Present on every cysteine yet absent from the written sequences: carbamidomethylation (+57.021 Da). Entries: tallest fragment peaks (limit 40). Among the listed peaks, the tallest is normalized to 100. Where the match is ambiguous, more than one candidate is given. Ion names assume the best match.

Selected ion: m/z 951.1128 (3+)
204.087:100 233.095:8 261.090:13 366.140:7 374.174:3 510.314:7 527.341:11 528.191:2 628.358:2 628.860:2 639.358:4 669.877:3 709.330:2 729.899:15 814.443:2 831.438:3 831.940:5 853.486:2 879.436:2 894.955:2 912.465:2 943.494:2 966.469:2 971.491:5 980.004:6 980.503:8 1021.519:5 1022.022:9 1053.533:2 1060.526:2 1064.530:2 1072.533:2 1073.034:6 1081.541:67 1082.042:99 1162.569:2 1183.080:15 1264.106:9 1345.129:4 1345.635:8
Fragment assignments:
- 527.341: y4
- 628.358: y11(2+)
- 261.090: b2
- 374.174: b3
- 510.314: y4-NH3
- 639.358: y5-NH3
- 853.486: y7-NH3
- 233.095: a2
- 204.087: HexNAc
- 366.140: HexHexNAc
- 528.191: Hex2HexNAc
- 980.004: Y0(2+)
- 1081.541: Y1(2+)
- 1183.080: Y2(2+)
- 1264.106: Y3(2+)
- 1345.129: Y4(2+)
- 628.860: y11(2+) iso1
- 980.503: Y0(2+) iso1
- 1082.042: Y1(2+) iso1
- 1345.635: Y4(2+) iso1
Ranked matches:
#1 MELSQDN(+892.32)GTLTIEPVRR, probability 90%
Modified residues: an N-glycan of composition HexNAc2Hex3 on N7
Cleavages seen: 4 of 16
Order not fixed by the main ion series: M1-E2, S4-D6, N7-E13, P14-R17

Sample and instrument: The digesting enzyme was trypsin. Spectra from Q Exactive, fragmentation method HCD.